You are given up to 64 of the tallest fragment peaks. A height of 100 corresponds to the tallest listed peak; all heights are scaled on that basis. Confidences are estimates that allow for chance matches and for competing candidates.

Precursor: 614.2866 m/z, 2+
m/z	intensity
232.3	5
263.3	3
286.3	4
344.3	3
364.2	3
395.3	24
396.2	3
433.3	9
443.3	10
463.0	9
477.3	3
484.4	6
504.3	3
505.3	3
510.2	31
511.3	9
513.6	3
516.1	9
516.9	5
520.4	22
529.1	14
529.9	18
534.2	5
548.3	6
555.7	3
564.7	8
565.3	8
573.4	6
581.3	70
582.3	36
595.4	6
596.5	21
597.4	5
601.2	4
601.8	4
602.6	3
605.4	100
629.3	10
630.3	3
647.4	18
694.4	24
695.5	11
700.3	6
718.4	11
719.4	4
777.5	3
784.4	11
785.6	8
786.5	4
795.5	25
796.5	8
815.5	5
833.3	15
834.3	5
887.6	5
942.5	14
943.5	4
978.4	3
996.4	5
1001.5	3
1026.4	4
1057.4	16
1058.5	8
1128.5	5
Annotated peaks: y(2) (232.3), b(3) (286.3), y(3) (395.3), y(3) M+1 (396.2), b(4) (433.3), y(4) (510.2), y(4) M+1 (511.3), y(9)-H2O²⁺ (520.4), y(9)²⁺ (529.1), b(5) (534.2), y(5) (581.3), y(5) M+1 (582.3), precursor-H2O²⁺ (605.4), b(6)-H2O (629.3), b(6)-H2O M+1 (630.3), b(6) (647.4), y(6) (694.4), y(6) M+1 (695.5), b(7)-H2O (700.3), b(7) (718.4), b(7) M+1 (719.4), y(7)-H2O (777.5), y(7) (795.5), y(7) M+1 (796.5), b(8)-H2O (815.5), b(8) (833.3), b(8) M+1 (834.3), y(8) (942.5), y(8) M+1 (943.5), b(9)-H2O (978.4), b(9) (996.4), y(9) (1057.4), y(9) M+1 (1058.5), y(10) (1128.5)
Potential peptides: {"VADM[Oxidation]TLADYGR": "99%"}
Formula: C51H82N14O19S
Explained intensity: 74%
Backbone bonds with an ion: 9 of 10
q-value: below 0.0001
Order taken from the database: G10-R11

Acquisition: The study covers Bathymodiolus thermophilus and Bathymodiolus azoricus. The sample: material: gill tissue. Cleaved with trypsin. The fragment scans are low resolution (about ±0.5 m/z).